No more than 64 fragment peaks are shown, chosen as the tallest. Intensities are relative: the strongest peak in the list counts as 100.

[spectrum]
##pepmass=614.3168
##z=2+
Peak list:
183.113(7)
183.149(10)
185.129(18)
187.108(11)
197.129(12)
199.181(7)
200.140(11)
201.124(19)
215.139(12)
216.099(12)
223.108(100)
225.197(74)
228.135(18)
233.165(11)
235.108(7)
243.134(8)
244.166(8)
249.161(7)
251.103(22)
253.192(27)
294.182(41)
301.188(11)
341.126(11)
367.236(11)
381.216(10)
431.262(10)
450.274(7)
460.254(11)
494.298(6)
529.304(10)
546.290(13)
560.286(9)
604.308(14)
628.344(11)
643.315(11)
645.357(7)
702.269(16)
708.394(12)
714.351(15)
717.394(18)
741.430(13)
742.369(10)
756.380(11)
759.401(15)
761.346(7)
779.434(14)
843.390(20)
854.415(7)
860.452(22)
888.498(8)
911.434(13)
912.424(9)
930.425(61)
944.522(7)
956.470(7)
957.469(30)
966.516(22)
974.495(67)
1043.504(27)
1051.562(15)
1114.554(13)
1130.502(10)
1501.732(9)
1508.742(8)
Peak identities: 381.216 -> y3, 643.315 -> y5, 714.351 -> y6, 843.390 -> y7, 930.425 -> y8, 1043.504 -> y9, 1114.554 -> y10, 185.129 -> b2, 200.140 -> y2-H2O, 201.124 -> y2-NH3, 912.424 -> y8-H2O, 367.236 -> b4-H2O
Top hit: LAISEAFDYAK [99%]
Formula: C57H86N12O18
Monoisotopic mass: 1226.6183 Da
Error: +0.6 ppm
Explained intensity: 21%
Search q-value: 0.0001
From protein: Low specificity L-threonine aldolase (GLY1, P37303)
Residues: 342-352
Taxon: Saccharomyces cerevisiae
Measured neutral mass: 1226.619 Da
Order taken from the database: F7-D8, Y9-K11

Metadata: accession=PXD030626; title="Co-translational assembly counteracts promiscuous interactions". The sample analysed here came from Saccharomyces cerevisiae. Conditions of this sample: material: affinity pull-down eluate. Proteolysis was carried out with trypsin. The data come from Orbitrap Fusion Lumos. Multiply charged fragments may be listed at their singly charged m/z, since the data were charge-deconvoluted.